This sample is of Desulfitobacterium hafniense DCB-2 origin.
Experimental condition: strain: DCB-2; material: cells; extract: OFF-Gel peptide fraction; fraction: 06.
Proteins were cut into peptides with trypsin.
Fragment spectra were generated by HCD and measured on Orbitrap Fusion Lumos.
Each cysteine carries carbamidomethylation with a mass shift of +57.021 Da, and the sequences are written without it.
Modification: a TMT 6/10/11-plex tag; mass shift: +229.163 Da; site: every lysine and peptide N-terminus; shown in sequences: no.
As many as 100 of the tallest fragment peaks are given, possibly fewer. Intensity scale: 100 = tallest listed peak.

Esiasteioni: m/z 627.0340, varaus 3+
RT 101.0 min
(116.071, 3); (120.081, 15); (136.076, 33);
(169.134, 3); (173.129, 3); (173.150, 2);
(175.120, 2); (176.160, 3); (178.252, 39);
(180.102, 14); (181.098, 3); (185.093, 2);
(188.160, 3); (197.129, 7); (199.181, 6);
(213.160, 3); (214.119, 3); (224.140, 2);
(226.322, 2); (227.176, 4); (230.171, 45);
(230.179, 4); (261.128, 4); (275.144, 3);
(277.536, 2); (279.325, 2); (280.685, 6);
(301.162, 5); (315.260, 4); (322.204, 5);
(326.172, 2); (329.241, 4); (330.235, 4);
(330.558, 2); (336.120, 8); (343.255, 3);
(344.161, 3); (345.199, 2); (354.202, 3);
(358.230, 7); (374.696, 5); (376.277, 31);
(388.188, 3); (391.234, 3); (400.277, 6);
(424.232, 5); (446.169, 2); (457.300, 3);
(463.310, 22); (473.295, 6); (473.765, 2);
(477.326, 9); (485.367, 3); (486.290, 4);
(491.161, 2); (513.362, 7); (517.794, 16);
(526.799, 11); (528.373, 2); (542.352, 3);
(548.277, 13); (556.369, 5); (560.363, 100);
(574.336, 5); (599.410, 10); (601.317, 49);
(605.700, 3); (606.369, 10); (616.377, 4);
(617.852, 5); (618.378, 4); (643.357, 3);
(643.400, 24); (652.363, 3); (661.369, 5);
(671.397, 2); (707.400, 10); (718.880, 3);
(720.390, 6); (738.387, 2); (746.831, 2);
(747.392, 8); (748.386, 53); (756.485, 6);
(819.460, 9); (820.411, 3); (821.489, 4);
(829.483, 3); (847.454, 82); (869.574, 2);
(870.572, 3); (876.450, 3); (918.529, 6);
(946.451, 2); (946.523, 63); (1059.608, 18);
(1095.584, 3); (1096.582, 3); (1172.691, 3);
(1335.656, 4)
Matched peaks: 376.277 -> y1 +K | 463.310 -> y2 +S | 560.363 -> y3 +P | 280.685 -> y3^2 | 707.400 -> y4 +M(ox) | 354.202 -> y4^2 | 358.230 -> b1 +Q | 486.290 -> b2 +Q | 601.317 -> b3 +D | 748.386 -> b4 +F | 847.454 -> b5 +V | 946.523 -> b6 +V | 1059.608 -> b7 +L | 1172.691 -> b8 +I | 542.352 -> y3-18 | 643.400 -> y4-64 | 322.204 -> y4-64^2 | 345.199 -> y4-18^2 | 756.485 -> y5-64 | 869.574 -> y6-64 | 330.235 -> a1 | 720.390 -> a4 | 819.460 -> a5 | 918.529 -> a6 | 605.700 -> parent-64^3 | 185.093 -> int PS | 199.181 -> int LI-28 | 213.160 -> int VL | 227.176 -> int LI | 261.128 -> int IM(ox) | 120.081 -> imm. F | 230.171 -> intact tag
Sequence: QQDFVVLIM(ox)PSK
Confidence in the match: very strong, 99%
Formula: C80[13C]8H145N17[15N]2O23S | Calculated monoisotopic mass: 1878.0691 Da | Precursor mass error: +5.9 ppm | Intensity explained: 63% | Cleavages seen: 11 of 11 | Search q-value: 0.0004 | From protein: Uncharacterized protein (Dhaf_2077, B8FRX6) | Location: 15-26 | Organism: Desulfitobacterium hafniense | Observed mass: 1878.080 Da